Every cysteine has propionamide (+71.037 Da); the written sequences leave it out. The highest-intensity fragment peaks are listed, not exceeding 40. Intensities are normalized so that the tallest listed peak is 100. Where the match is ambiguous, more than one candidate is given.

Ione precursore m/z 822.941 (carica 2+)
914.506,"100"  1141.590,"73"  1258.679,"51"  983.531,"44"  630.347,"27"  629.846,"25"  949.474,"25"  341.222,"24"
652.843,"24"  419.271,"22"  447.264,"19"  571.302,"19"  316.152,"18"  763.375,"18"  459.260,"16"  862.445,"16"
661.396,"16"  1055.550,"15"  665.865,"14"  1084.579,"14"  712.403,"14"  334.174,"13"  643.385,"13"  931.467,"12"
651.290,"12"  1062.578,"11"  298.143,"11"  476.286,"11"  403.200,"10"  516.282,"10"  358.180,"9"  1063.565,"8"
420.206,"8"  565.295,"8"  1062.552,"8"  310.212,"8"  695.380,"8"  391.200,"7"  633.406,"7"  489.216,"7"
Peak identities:
420.206 y(3) +CAR
763.375 y(6) +LTE
862.445 y(7) +V
949.474 y(8) +S
1062.552 y(9) +L
1258.679 y(11) +PV
629.846 y(11)^2
316.152 b(3) +ESV
931.467 y(8)-18
298.143 b(3)-18
565.295 b(6)-18
310.212 PVL internal
630.347 y(11)^2 13C
1063.565 y(9) 13C
Top hit: ESVAPVLSVLTECAR
Confidence: very high, 99%
Modified residues: only the fixed ones
Formula: C70H121N19O24S
Share of listed intensity explained: 31%
Measured neutral mass: 1643.867 Da

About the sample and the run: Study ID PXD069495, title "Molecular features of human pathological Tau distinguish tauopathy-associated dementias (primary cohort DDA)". Sample: Homo sapiens. Conditions of this sample: material: cerebral cortex; clinical group: chronic traumatic encephalopathy; extract: sarkosyl-insoluble fraction. Digestion protease: trypsin. Instrument for these spectra: timsTOF Pro.